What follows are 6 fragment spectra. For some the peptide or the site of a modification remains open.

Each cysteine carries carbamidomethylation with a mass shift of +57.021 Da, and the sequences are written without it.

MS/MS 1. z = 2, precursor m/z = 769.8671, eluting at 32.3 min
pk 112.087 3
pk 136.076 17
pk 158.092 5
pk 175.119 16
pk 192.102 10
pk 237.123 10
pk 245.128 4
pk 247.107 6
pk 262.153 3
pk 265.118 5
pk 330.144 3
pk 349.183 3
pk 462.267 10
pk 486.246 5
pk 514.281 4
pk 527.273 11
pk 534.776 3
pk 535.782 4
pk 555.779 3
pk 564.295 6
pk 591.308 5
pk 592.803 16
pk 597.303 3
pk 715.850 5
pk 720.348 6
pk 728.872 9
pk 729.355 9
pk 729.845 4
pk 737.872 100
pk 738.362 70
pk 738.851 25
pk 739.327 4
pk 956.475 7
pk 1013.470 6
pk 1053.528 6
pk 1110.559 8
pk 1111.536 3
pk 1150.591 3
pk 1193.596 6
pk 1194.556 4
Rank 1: YTM[+15.9949]GPPREELSSR (99%)
Interpreted peaks:
pk 112.087 3 [immonium R-NH3]
pk 136.076 17 [immonium Y]
pk 158.092 5 [y1-NH3]
pk 175.119 16 [y1]
pk 192.102 10 [?]
pk 237.123 10 [a2]
pk 245.128 4 [y2-NH3]
pk 247.107 6 [b2-H2O]
pk 262.153 3 [y2]
pk 265.118 5 [b2]
pk 330.144 3 [?]
pk 349.183 3 [y3]
pk 462.267 10 [y4]
pk 486.246 5 [?]
pk 514.281 4 [?]
pk 527.273 11 [y9-NH3++]
pk 534.776 3 [?]
pk 535.782 4 [y9++]
pk 555.779 3 [y10-NH3++]
pk 564.295 6 [y10++]
pk 591.308 5 [y5]
pk 592.803 16 [?]
pk 597.303 3 [?]
pk 715.850 5 [?]
pk 720.348 6 [y6]
pk 728.872 9 [?]
pk 729.355 9 [?]
pk 729.845 4 [?]
pk 737.872 100 [p-CH4SO++]
pk 738.362 70 [?]
pk 738.851 25 [?]
pk 739.327 4 [?]
pk 956.475 7 [y8-NH3]
pk 1013.470 6 [b9-CH4SO]
pk 1053.528 6 [y9-NH3]
pk 1110.559 8 [y10-NH3]
pk 1111.536 3 [?]
pk 1150.591 3 [?]
pk 1193.596 6 [?]
pk 1194.556 4 [?]

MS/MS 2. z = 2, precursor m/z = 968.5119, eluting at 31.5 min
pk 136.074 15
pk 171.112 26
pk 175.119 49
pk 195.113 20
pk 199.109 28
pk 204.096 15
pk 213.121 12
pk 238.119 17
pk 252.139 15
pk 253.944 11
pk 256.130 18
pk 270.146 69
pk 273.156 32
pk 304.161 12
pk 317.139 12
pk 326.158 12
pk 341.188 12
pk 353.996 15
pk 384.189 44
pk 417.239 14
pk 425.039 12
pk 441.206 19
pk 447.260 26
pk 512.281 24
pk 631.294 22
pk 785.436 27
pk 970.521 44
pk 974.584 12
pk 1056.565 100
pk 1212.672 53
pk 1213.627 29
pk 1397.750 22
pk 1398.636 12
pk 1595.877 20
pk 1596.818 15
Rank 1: [+42.0106]-LGGAPTGQGVSPSPSAILER (85%); alternatively none of these (15%)
Interpreted peaks:
pk 136.074 15 [?]
pk 171.112 26 [internal-PT-CO]
pk 175.119 49 [y1]
pk 195.113 20 [b2-H2O]
pk 199.109 28 [internal-PT]
pk 204.096 15 [?]
pk 213.121 12 [b2]
pk 238.119 17 [internal-PTG-H2O]
pk 252.139 15 [b3-H2O]
pk 253.944 11 [?]
pk 256.130 18 [internal-PTG]
pk 270.146 69 [b3]
pk 273.156 32 [?]
pk 304.161 12 [y2]
pk 317.139 12 [?]
pk 326.158 12 [?]
pk 341.188 12 [b4]
pk 353.996 15 [?]
pk 384.189 44 [internal-PTGQ]
pk 417.239 14 [y3]
pk 425.039 12 [?]
pk 441.206 19 [internal-PTGQG]
pk 447.260 26 [?]
pk 512.281 24 [?]
pk 631.294 22 [?]
pk 785.436 27 [y7]
pk 970.521 44 [?]
pk 974.584 12 [?]
pk 1056.565 100 [y10]
pk 1212.672 53 [y12]
pk 1213.627 29 [?]
pk 1397.750 22 [y14]
pk 1398.636 12 [?]
pk 1595.877 20 [?]
pk 1596.818 15 [?]

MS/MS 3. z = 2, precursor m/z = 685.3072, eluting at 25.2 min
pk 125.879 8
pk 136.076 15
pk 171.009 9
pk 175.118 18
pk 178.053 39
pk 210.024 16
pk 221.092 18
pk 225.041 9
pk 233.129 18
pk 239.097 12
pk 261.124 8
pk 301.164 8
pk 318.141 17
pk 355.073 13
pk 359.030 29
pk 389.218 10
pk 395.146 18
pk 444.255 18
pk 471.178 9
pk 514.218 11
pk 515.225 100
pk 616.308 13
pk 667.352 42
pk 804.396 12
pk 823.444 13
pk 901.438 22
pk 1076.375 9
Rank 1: GYM[+15.9949]TPTSPAGSER (90%)
Interpreted peaks:
pk 125.879 8 [?]
pk 136.076 15 [immonium Y]
pk 171.009 9 [?]
pk 175.118 18 [y1]
pk 178.053 39 [?]
pk 210.024 16 [?]
pk 221.092 18 [b2]
pk 225.041 9 [?]
pk 233.129 18 [?]
pk 239.097 12 [?]
pk 261.124 8 [?]
pk 301.164 8 [?]
pk 318.141 17 [?]
pk 355.073 13 [?]
pk 359.030 29 [?]
pk 389.218 10 [?]
pk 395.146 18 [?]
pk 444.255 18 [?]
pk 471.178 9 [?]
pk 514.218 11 [?]
pk 515.225 100 [?]
pk 616.308 13 [y6]
pk 667.352 42 [?]
pk 804.396 12 [y8]
pk 823.444 13 [?]
pk 901.438 22 [y9]
pk 1076.375 9 [?]

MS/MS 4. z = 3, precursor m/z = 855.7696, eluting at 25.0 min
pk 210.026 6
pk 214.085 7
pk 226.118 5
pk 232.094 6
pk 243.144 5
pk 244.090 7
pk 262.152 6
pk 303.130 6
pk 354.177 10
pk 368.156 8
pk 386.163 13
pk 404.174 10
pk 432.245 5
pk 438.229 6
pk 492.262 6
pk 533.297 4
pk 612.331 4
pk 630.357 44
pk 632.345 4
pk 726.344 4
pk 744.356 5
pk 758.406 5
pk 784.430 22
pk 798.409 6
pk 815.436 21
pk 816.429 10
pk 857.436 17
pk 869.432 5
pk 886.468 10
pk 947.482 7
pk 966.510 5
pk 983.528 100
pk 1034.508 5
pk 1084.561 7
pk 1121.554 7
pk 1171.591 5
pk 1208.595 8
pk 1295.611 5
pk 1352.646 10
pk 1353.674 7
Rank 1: no peptide assigned

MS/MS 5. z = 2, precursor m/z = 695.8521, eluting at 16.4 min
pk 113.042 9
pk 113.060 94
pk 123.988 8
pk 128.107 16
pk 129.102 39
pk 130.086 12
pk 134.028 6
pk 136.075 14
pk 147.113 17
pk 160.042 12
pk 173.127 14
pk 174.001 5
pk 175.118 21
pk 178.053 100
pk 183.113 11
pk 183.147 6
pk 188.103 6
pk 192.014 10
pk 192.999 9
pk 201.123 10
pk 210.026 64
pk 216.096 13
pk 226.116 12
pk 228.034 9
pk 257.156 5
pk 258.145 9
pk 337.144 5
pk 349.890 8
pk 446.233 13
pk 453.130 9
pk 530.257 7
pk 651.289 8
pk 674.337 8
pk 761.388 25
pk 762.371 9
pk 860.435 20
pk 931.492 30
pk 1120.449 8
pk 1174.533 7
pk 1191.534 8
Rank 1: NTDKAVSVEAAER with an M+1 precursor (99%)
Interpreted peaks:
pk 113.042 9 [?]
pk 113.060 94 [?]
pk 123.988 8 [?]
pk 128.107 16 [?]
pk 129.102 39 [?]
pk 130.086 12 [?]
pk 134.028 6 [?]
pk 136.075 14 [?]
pk 147.113 17 [?]
pk 160.042 12 [?]
pk 173.127 14 [?]
pk 174.001 5 [?]
pk 175.118 21 [y1]
pk 178.053 100 [?]
pk 183.113 11 [?]
pk 183.147 6 [?]
pk 188.103 6 [a2]
pk 192.014 10 [?]
pk 192.999 9 [?]
pk 201.123 10 [?]
pk 210.026 64 [?]
pk 216.096 13 [b2]
pk 226.116 12 [?]
pk 228.034 9 [?]
pk 257.156 5 [?]
pk 258.145 9 [internal-AVS]
pk 337.144 5 [?]
pk 349.890 8 [?]
pk 446.233 13 [y4]
pk 453.130 9 [?]
pk 530.257 7 [b5]
pk 651.289 8 [?]
pk 674.337 8 [y6]
pk 761.388 25 [y7]
pk 762.371 9 [?]
pk 860.435 20 [y8]
pk 931.492 30 [y9]
pk 1120.449 8 [?]
pk 1174.533 7 [?]
pk 1191.534 8 [?]

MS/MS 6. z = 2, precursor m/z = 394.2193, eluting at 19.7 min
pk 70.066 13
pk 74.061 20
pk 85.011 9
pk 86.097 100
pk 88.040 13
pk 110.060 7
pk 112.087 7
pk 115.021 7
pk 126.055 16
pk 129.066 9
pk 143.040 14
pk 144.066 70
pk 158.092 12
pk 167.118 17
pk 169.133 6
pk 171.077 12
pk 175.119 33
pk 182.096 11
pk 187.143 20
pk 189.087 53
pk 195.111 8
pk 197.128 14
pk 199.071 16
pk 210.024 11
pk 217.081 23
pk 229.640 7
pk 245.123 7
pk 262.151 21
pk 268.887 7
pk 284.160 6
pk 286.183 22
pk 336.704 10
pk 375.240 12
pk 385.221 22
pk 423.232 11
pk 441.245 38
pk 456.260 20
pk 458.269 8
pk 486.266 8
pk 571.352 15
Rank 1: DTLP[+15.9949]GLR (55%); alternatively none of these (45%)
Interpreted peaks:
pk 70.066 13 [immonium P]
pk 74.061 20 [immonium T]
pk 85.011 9 [?]
pk 86.097 100 [immonium L/I]
pk 88.040 13 [a1]
pk 110.060 7 [?]
pk 112.087 7 [immonium R-NH3]
pk 115.021 7 [?]
pk 126.055 16 [?]
pk 129.066 9 [?]
pk 143.040 14 [?]
pk 144.066 70 [?]
pk 158.092 12 [y1-NH3]
pk 167.118 17 [?]
pk 169.133 6 [?]
pk 171.077 12 [internal-P[+15.9949]G]
pk 175.119 33 [y1]
pk 182.096 11 [?]
pk 187.143 20 [?]
pk 189.087 53 [a2]
pk 195.111 8 [?]
pk 197.128 14 [?]
pk 199.071 16 [b2-H2O]
pk 210.024 11 [?]
pk 217.081 23 [b2]
pk 229.640 7 [y4++]
pk 245.123 7 [?]
pk 262.151 21 [?]
pk 268.887 7 [?]
pk 284.160 6 [internal-LP[+15.9949]G]
pk 286.183 22 [y5++]
pk 336.704 10 [y6++]
pk 375.240 12 [?]
pk 385.221 22 [p-H2O++]
pk 423.232 11 [?]
pk 441.245 38 [y4-NH3]
pk 456.260 20 [?]
pk 458.269 8 [y4]
pk 486.266 8 [?]
pk 571.352 15 [y5]

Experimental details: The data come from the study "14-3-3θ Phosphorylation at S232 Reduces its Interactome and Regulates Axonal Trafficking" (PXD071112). Sample: Mus musculus. The peptides result from digestion with trypsin. Instrument: LTQ Orbitrap Velos; fragmentation: HCD.